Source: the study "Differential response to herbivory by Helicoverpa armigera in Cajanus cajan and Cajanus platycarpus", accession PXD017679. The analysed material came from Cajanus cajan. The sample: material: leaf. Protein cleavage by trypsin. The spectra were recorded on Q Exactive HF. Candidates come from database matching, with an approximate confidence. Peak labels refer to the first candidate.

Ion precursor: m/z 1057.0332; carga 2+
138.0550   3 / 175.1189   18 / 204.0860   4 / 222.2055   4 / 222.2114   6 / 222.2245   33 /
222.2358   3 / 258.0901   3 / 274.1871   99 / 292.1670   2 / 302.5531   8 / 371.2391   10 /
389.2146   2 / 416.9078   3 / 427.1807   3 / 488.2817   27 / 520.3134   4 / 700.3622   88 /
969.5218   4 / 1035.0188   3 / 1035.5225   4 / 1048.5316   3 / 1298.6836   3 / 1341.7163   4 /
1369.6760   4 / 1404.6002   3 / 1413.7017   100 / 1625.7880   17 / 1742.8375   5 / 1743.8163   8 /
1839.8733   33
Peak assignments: y1 +R (175.1189) | y2 +V (274.1871) | y3 +D (389.2146) | y4 +V (488.2817) | y6 +PD (700.3622) | y15 (1742.8375) | b3 +TIR (371.2391) | b8 (969.5218) | b11 +LSE (1298.6836) | b12 +D (1413.7017) | b14 +PD (1625.7880) | b16 +VD (1839.8733) | precursor-NH3(2+) (1048.5316) | int(PC[Carbamidomethyl]) (258.0901) | int(DPDV) (427.1807)
Peptide candidates:
1. TIRPC[Carbamidomethyl]LVELSEDPDVDVR (fairly confident, 90%)
Modifications: carbamidomethylation on C5
Chemical formula: C89H149N25O32S
Calculated monoisotopic mass: 2112.0521 Da
Explained intensity: 81%
Order not fixed by the main ion series: T1-R3, P4-E8, L9-E11, P13-D14